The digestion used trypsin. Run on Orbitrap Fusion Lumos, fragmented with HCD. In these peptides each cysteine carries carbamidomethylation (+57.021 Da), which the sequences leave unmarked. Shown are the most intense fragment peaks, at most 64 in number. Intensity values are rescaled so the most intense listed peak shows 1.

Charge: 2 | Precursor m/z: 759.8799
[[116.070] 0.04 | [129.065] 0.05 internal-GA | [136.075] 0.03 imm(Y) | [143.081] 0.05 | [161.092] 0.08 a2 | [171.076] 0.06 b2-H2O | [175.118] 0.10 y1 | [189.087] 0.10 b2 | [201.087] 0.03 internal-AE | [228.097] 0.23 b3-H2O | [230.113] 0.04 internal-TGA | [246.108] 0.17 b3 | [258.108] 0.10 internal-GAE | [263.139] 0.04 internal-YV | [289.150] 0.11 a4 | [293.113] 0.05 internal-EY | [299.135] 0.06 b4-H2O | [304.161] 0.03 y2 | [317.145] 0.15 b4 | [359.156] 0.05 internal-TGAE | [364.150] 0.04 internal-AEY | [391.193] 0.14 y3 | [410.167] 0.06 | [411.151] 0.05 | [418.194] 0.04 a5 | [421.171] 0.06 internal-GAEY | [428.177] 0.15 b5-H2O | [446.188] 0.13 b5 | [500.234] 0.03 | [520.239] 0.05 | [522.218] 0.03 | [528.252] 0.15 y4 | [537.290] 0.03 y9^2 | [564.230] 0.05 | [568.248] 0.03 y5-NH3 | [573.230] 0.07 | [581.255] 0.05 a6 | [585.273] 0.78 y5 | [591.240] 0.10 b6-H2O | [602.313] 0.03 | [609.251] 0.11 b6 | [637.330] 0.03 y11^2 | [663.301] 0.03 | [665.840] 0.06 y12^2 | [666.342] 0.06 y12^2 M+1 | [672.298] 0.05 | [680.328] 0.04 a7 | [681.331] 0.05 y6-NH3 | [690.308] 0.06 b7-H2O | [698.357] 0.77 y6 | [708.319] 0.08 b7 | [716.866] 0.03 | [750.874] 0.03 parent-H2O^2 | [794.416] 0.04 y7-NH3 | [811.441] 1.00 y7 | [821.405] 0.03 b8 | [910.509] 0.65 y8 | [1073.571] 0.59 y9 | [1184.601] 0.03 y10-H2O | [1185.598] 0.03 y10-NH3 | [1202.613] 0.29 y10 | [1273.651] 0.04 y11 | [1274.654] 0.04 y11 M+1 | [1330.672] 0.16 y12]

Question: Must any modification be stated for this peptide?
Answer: No, there is none to report.

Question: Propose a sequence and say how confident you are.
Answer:
- STGAEYVILGHSER	confident

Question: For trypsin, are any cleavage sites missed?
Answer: No missed sites.